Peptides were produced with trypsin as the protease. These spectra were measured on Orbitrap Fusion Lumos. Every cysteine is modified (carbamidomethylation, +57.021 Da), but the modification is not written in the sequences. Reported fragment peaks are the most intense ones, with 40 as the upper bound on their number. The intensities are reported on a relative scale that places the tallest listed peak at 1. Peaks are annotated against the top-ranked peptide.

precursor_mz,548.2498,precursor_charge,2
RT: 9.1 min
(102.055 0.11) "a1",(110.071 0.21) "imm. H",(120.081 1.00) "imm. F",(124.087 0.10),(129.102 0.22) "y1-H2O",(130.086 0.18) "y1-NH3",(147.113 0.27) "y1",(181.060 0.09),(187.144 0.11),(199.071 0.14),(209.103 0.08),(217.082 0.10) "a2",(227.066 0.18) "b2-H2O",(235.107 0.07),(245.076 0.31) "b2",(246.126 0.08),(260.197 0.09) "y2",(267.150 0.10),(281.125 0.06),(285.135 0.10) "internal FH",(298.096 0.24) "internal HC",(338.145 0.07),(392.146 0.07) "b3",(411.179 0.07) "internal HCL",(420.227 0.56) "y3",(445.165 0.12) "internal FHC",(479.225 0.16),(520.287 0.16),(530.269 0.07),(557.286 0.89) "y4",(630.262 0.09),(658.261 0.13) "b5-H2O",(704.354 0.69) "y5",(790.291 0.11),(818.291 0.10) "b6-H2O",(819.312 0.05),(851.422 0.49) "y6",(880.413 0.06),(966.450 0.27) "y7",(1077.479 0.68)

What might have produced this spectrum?
EDFFHCLK, confident

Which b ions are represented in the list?
b2 and b3.

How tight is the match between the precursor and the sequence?
Expected m/z 548.2500; deviation -0.4 ppm.

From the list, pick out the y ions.
y1, y2, y3, y4, y5, y6 and y7.